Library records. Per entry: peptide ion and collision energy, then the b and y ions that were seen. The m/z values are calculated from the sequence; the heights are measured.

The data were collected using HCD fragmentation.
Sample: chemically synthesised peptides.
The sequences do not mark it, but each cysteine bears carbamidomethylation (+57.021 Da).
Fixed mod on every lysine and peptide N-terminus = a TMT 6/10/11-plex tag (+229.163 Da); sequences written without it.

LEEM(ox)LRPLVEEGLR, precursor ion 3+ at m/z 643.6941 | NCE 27
    [175.119,45] (y1+)
    [343.254,12] (b1+)
    [345.224,59] (y3+)
    [456.761,16] (y8++)
    [472.297,24] (b2+)
    [474.267,57] (y4+)
    [509.284,50] (b6++)
    [534.812,8] (y9++)
    [591.354,13] (y10++)
    [601.339,39] (b3+)
    [614.352,8] (b8++)
    [663.886,19] (b9++)
    [664.871,34] (y11++)
    [728.408,92] (b10++)
    [729.393,37] (y12++)
    [748.375,28] (b4+)
    [792.929,100] (b11++)
    [793.914,27] (y13++)
    [821.440,39] (b12++)
    [877.982,57] (b13++)
    [912.515,82] (y8+)

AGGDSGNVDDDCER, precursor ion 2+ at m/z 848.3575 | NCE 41
    [175.119,65] (y1+)
    [301.207,22] (b1+)
    [304.162,7] (y2+)
    [358.229,8] (b2+)
    [415.250,5] (b3+)
    [464.192,100] (y3+)
    [530.277,56] (b4+)
    [579.219,59] (y4+)
    [617.309,7] (b5+)
    [674.331,14] (b6+)
    [694.246,50] (y5+)
    [788.374,42] (b7+)
    [809.273,6] (y6+)
    [887.442,6] (b8+)
    [908.341,5] (y7+)
    [1002.469,18] (b9+)
    [1079.406,5] (y9+)
    [1117.496,7] (b10+)
    [1166.438,36] (y10+)
    [1232.523,14] (b11+)
    [1521.596,14] (b13+)

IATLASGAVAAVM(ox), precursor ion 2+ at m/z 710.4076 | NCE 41
    [166.053,100] (y1+)
    [265.122,42] (y2+)
    [336.159,6] (y3+)
    [343.254,19] (b1+)
    [407.196,2] (y4+)
    [414.291,19] (b2+)
    [515.339,34] (b3+)
    [628.423,56] (b4+)
    [699.460,38] (b5+)
    [786.492,17] (b6+)
    [843.514,50] (b7+)
    [914.551,88] (b8+)
    [1013.619,10] (b9+)
    [1084.656,6] (b10+)

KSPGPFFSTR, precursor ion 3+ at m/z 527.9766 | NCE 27
    [175.119,71] (y1+)
    [276.167,4] (y2+)
    [294.218,42] (b1++)
    [337.734,100] (b2++)
    [363.199,8] (y3+)
    [377.698,4] (y6++)
    [414.771,54] (b4++)
    [454.735,12] (y8++)
    [463.297,4] (b5++)
    [498.251,4] (y9++)
    [536.831,67] (b6++)
    [587.428,8] (b1+)
    [610.366,58] (b7++)
    [653.882,54] (b8++)
    [674.460,8] (b2+)
    [704.405,50] (b9++)
    [754.388,12] (y6+)
    [811.410,8] (y7+)
    [908.462,29] (y8+)
    [995.495,12] (y9+)

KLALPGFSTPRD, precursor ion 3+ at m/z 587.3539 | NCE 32
    [294.218,9] (b1++)
    [350.760,16] (b2++)
    [386.278,94] (b3++)
    [387.199,5] (y3+)
    [438.714,21] (y8++)
    [442.820,100] (b4++)
    [488.246,2] (y4+)
    [491.347,2] (b5++)
    [495.256,2] (y9++)
    [519.857,9] (b6++)
    [575.278,6] (y5+)
    [593.392,8] (b7++)
    [636.908,9] (b8++)
    [687.431,8] (b9++)
    [700.512,2] (b2+)
    [722.347,4] (y6+)
    [771.549,9] (b3+)
    [779.368,11] (y7+)
    [876.421,48] (y8+)
    [884.633,10] (b4+)
    [989.505,6] (y9+)
    [1060.542,3] (y10+)
    [1173.626,1] (y11+)

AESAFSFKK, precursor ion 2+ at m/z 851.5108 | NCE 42
    [301.207,83] (b1+)
    [376.276,100] (y1+)
    [430.250,84] (b2+)
    [484.321,7] (y4++)
    [517.282,72] (b3+)
    [588.319,74] (b4+)
    [663.877,9] (b8++)
    [733.534,49] (y2+)
    [735.387,43] (b5+)
    [822.419,37] (b6+)
    [880.602,19] (y3+)
    [967.634,32] (y4+)
    [969.488,9] (b7+)
    [1114.703,17] (y5+)
    [1185.740,9] (y6+)
    [1272.772,12] (y7+)

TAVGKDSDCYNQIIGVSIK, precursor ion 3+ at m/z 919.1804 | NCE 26
    [376.276,29] (y1+)
    [489.360,11] (y2+)
    [501.323,7] (b3+)
    [515.818,44] (b6++)
    [576.392,52] (y3+)
    [616.848,70] (b8++)
    [675.460,12] (y4+)
    [696.863,12] (b9++)
    [732.482,88] (y5+)
    [778.395,11] (b10++)
    [835.416,21] (b11++)
    [845.566,78] (y6+)
    [899.446,92] (b12++)
    [955.988,100] (b13++)
    [958.650,21] (y7+)
    [1012.530,71] (b14++)
    [1041.041,27] (b15++)
    [1086.708,4] (y8+)
    [1090.575,29] (b16++)
    [1190.633,5] (b18++)
    [1523.845,4] (y11+)

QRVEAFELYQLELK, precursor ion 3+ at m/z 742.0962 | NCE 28
    [371.724,1] (b4++)
    [376.276,7] (y1+)
    [489.360,7] (y2+)
    [545.298,6] (b7++)
    [601.840,8] (b8++)
    [618.402,9] (y3+)
    [683.372,8] (b9++)
    [731.486,8] (y4+)
    [742.441,100] (b4+)
    [747.401,16] (b10++)
    [803.943,5] (b11++)
    [859.545,2] (y5+)
    [868.464,4] (b12++)
    [925.006,1] (b13++)
    [1022.608,1] (y6+)

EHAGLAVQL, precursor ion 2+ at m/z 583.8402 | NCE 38
    [132.102,4] (y1+)
    [260.160,9] (y2+)
    [312.669,68] (b4++)
    [359.213,6] (b1+)
    [369.211,100] (b5++)
    [404.729,84] (b6++)
    [454.264,5] (b7++)
    [496.272,10] (b2+)
    [518.293,1] (b8++)
    [567.309,6] (b3+)
    [624.330,15] (b4+)
    [737.414,14] (b5+)
    [808.451,21] (b6+)
    [907.520,7] (b7+)

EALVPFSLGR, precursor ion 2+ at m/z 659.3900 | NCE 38
    [175.119,32] (y1+)
    [232.140,5] (y2+)
    [345.224,3] (y3+)
    [359.213,35] (b1+)
    [430.250,33] (b2+)
    [432.257,6] (y4+)
    [543.334,73] (b3+)
    [579.325,3] (y5+)
    [642.402,100] (b4+)
    [676.378,50] (y6+)
    [739.455,2] (b5+)
    [775.446,14] (y7+)
    [886.524,6] (b6+)
    [888.530,12] (y8+)
    [959.567,32] (y9+)
    [973.556,8] (b7+)
    [1086.640,1] (b8+)
    [1143.661,4] (b9+)

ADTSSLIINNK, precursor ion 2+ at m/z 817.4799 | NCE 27
    [301.207,30] (b1+)
    [376.276,33] (y1+)
    [416.234,100] (b2+)
    [490.319,29] (y2+)
    [517.282,18] (b3+)
    [604.362,56] (y3+)
    [691.346,31] (b5+)
    [717.446,62] (y4+)
    [804.430,56] (b6+)
    [830.530,35] (y5+)
    [917.514,59] (b7+)
    [943.614,10] (y6+)
    [1030.598,35] (b8+)
    [1117.678,12] (y8+)
    [1144.641,11] (b9+)
    [1218.725,29] (y9+)
    [1258.684,4] (b10+)
    [1333.752,10] (y10+)

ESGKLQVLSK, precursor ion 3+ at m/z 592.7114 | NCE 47
    [359.213,58] (b1+)
    [376.276,45] (y1+)
    [430.766,21] (b4++)
    [446.245,21] (b2+)
    [463.308,82] (y2+)
    [487.308,35] (b5++)
    [503.266,17] (b3+)
    [551.337,100] (b6++)
    [576.392,62] (y3+)
    [600.871,19] (b7++)
    [657.413,10] (b8++)
    [665.945,3] (y8++)
    [675.460,30] (y4+)
    [700.929,4] (b9++)
    [709.461,7] (y9++)
    [803.519,15] (y5+)
    [860.524,9] (b4+)
    [916.603,15] (y6+)
    [973.608,5] (b5+)
    [1101.667,9] (b6+)

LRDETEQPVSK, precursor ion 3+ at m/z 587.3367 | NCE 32
    [250.181,1] (b2++)
    [307.695,21] (b3++)
    [330.218,31] (y4++)
    [372.216,11] (b4++)
    [376.276,12] (y1+)
    [422.740,4] (b5++)
    [463.308,63] (y2+)
    [487.261,48] (b6++)
    [551.291,100] (b7++)
    [562.376,19] (y3+)
    [599.817,22] (b8++)
    [614.382,2] (b3+)
    [649.351,22] (b9++)
    [659.429,76] (y4+)
    [692.867,5] (b10++)
    [709.378,2] (y10++)
    [787.488,8] (y5+)
    [916.530,2] (y6+)
    [973.515,18] (b6+)
    [1017.578,4] (y7+)
    [1101.574,29] (b7+)
    [1146.620,5] (y8+)